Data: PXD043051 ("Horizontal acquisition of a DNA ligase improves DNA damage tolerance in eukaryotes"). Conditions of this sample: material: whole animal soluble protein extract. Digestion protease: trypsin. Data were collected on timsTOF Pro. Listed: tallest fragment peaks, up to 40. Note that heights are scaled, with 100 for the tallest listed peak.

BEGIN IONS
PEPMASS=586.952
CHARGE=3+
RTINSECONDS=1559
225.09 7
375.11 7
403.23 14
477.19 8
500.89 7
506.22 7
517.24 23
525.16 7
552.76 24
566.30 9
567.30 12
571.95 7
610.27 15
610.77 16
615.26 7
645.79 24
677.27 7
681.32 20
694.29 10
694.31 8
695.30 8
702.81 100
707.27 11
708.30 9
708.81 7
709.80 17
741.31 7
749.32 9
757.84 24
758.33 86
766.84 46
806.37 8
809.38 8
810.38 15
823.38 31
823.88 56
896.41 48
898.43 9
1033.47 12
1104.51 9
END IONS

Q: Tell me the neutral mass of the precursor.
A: 1757.834 Da, calculated as (m/z − 1.00728) × 3.

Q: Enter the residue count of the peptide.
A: 15 residues in total.

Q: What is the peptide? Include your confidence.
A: ILQNADAHSQDYVER, 99%

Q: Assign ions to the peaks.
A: y3+ at 403.23, y4+ at 566.30, y5+ at 681.32, y6+ at 809.38, y7+ at 896.41, y8+ at 1033.47, y8++ at 517.24, y9+ at 1104.51, y9++ at 552.76, y10++ at 610.27, y11++ at 645.79, y12++ at 702.81, y13++ at 766.84, y14++ at 823.38, y12-NH3++ at 694.31, y13-H2O++ at 757.84, y13-NH3++ at 758.33, int. QDYV at 506.22, y10++ isotope at 610.77, y14++ isotope at 823.88